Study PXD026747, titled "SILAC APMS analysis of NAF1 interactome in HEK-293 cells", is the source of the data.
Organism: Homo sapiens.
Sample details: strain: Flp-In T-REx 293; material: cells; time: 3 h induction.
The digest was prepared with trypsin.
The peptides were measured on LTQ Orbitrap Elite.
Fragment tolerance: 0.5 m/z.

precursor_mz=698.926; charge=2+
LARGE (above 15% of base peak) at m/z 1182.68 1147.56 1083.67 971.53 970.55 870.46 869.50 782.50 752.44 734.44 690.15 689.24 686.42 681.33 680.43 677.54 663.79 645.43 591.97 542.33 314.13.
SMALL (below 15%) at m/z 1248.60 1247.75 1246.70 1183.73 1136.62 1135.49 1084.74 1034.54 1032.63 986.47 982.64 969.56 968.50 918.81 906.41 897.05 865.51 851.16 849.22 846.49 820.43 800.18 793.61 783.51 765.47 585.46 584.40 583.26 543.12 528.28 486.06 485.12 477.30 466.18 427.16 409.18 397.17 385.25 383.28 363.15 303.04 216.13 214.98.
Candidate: TIVITSHPGQIVK[+4.0251]
Conf.: 99%
Elemental formula: C63H105[2H]4N17O18 | Intensity explained: 47% | Cleavages seen: 10 of 12 | From protein: DnaJ homolog subfamily A member 1 (DNAJA1, P31689) | Position in protein: 284-296 | Observed mass: 1395.837 Da | Order not shown by the fragments: T1-I2, P8-G9
Fragment assignments:
591.97 → y(11) 2+
645.43 → y(6)
970.55 → y(9)
869.50 → y(8)
782.50 → y(7)
971.53 → y(9) isotope
542.33 → y(10) 2+
1083.67 → y(10)
734.44 → b(7)-H2O
314.13 → b(3)
752.44 → b(7)
870.46 → y(8) isotope
1182.68 → y(11)
1147.56 → b(11)
1246.70 → b(12)
486.06 → y(9) 2+
1084.74 → y(10) isotope
783.51 → y(7) isotope
1247.75 → b(12) isotope
1183.73 → y(11) isotope
765.47 → y(7)-NH3
528.28 → b(5)
427.16 → b(4)
906.41 → b(9)
363.15 → y(3)
1034.54 → b(10)
409.18 → b(4)-H2O